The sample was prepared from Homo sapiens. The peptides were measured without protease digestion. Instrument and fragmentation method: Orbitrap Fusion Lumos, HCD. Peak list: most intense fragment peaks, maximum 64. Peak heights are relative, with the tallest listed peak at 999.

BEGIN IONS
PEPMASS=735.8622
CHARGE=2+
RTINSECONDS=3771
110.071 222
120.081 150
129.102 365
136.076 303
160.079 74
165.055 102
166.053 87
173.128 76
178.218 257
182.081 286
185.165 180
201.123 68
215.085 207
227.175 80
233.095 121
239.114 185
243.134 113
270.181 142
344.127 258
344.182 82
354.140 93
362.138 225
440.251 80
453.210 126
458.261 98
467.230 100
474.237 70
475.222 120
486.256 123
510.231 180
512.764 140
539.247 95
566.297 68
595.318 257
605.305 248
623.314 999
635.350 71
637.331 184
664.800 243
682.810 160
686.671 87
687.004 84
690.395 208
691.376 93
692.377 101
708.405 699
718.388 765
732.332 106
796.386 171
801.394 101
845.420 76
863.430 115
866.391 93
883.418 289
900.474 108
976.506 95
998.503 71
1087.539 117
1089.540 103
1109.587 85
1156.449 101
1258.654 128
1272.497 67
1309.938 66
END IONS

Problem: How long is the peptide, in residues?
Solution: Length: 13 residues.

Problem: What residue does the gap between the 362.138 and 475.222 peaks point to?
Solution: The spacing comes out at 113.084. That corresponds to leucine or isoleucine (L/I), residue mass 113.084.

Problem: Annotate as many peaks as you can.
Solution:
ion	m/z
Y immonium	136.076
y8	883.418
y1	182.081
b3-H2O	344.127
b3	362.138
b2-H2O	215.085
y7	796.386
b2	233.095
b4	475.222
y4	539.247
y8-NH3	866.391
y10	1109.587
int. TEL	344.182

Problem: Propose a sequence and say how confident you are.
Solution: MTELLSSGLKNDY, high

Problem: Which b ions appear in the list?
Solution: b2, b3 and b4.

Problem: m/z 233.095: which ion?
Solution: The peak at m/z 233.095 belongs to b2, i.e. the first 2 residues (MT), charge 1+.

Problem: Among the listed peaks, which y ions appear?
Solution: y1, y4, y7, y8 and y10.

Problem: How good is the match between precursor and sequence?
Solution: +1.8 ppm, based on a calculated m/z of 735.8609.